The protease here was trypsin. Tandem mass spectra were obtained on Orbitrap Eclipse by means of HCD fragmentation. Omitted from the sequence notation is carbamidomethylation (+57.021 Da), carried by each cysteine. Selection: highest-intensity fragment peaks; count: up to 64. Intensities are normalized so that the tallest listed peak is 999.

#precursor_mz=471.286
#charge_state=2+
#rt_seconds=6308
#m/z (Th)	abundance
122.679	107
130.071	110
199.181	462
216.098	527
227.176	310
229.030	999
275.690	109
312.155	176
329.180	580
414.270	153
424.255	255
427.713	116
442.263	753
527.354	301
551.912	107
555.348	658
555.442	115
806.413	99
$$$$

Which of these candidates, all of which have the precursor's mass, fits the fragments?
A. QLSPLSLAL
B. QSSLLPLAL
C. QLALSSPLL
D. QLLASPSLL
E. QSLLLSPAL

Which one? E, QSLLLSPAL.

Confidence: highly likely
Fragment matches: b2 at 216.10; b3 at 329.18; b4 at 442.26; b5 at 555.35; b3-NH3 at 312.16; b4-H2O at 424.26; a4 at 414.27; a5 at 527.35; internal LL-CO at 199.18; internal LL at 227.18